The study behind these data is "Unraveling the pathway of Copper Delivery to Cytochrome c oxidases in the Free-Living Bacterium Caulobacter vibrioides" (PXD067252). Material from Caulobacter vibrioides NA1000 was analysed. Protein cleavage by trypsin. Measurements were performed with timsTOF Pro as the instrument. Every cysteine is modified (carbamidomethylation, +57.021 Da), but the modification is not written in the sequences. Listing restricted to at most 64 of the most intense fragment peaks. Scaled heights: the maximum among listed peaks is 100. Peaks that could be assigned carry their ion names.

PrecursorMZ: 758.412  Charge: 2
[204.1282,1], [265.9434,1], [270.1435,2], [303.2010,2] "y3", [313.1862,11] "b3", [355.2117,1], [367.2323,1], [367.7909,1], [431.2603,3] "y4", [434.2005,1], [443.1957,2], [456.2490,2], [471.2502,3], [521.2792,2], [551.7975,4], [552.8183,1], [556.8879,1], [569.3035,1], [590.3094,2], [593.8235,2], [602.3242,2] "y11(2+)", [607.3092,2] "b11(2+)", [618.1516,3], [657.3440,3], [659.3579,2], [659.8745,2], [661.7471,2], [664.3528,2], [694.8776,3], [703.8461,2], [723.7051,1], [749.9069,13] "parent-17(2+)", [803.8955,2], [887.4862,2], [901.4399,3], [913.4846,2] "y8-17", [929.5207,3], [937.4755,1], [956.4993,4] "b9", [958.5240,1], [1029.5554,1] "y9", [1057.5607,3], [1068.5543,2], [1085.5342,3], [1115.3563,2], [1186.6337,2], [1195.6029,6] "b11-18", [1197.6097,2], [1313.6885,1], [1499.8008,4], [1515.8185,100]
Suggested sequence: QAISSVRDVEQVGK
Assignment confidence: 90%
Alternative assignments: none
Calculated mass: 1514.8053 Da | Intensity explained: 21% | Backbone bonds with an ion: 5 of 13 | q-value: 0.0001 | Order not fixed by the main ion series: Q1-I3, V6-V9, V12-K14